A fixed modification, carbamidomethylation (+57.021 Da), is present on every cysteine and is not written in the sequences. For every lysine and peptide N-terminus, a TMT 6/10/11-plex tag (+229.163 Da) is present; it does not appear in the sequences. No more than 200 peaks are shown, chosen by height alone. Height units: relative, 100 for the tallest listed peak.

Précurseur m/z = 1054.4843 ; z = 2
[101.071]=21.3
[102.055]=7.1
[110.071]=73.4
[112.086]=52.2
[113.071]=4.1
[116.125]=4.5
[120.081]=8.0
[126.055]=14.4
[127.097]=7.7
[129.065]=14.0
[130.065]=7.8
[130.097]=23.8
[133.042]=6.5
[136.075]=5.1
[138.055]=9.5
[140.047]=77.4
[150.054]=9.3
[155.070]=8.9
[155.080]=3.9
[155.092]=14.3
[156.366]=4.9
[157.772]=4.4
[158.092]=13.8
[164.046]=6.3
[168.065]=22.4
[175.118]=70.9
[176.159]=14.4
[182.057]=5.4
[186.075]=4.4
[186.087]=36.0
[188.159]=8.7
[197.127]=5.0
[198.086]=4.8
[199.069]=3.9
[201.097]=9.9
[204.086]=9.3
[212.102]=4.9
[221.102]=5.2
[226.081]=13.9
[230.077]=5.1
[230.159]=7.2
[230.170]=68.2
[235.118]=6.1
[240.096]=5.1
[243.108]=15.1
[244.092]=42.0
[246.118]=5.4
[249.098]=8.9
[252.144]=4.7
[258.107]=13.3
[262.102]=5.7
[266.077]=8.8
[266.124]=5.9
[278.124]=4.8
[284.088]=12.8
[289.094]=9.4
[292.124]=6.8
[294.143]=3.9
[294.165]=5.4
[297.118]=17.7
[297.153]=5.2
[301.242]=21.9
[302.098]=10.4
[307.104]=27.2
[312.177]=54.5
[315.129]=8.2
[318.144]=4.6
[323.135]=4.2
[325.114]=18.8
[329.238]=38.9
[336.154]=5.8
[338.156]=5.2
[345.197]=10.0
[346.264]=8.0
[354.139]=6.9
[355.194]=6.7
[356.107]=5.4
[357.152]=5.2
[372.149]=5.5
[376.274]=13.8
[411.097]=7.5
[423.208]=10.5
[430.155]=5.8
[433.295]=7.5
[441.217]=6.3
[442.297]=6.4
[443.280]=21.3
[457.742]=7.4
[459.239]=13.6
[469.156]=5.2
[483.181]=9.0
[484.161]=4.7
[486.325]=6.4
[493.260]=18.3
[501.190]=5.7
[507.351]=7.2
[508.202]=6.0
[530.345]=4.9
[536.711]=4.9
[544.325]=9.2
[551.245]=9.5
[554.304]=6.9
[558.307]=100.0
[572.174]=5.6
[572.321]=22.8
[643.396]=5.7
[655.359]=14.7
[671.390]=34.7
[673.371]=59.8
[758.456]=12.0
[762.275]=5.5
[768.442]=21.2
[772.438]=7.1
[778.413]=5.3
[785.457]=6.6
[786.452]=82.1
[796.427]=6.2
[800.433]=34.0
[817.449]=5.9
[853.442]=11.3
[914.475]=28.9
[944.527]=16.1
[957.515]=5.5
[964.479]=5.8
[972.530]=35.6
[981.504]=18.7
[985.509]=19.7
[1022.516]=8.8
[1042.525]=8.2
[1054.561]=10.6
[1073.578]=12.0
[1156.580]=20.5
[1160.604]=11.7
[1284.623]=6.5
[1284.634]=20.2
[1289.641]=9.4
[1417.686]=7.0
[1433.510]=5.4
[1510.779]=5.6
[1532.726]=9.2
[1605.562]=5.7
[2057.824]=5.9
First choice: DNLTLWTSEQDQEGQD [99%]
Molecular formula: C85[13C]4H135N22[15N]O36 | Explained intensity: 25% | Bond coverage: 11 of 15 | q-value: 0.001 | Source protein: 14-3-3 domain-containing protein (NEMVEDRAFT_v1g165473, A7S252) | Termini: one end was not made by the enzyme | Order taken from the database: Q10-D11, Q12-G14, Q15-D16
Interpreted peaks: 101.071 is Q immonium, 102.055 is E immonium, 230.170 is whole tag, 244.092 is y2-H2O, 262.102 is y2, 297.118 is int. QEG-H2O, 302.098 is y3-NH3, 315.129 is int. QEG, 345.197 is b1, 372.149 is int. QDQ, 430.155 is y4-H2O, 459.239 is b2, 501.190 is int. EQDQ, 544.325 is a3, 572.321 is b3, 655.359 is b4-H2O, 673.371 is b4, 758.456 is a5, 768.442 is b5-H2O, 786.452 is b5, 972.530 is b6, 1073.578 is b7, 1160.604 is b8, 1289.641 is b9, 1532.726 is b11

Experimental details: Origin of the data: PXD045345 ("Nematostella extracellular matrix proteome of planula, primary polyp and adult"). The sample was taken from Nematostella vectensis. Conditions of this sample: material: decellularized mesoglea (extracellular matrix). Digestion protease: trypsin. Acquisition was done on Q Exactive.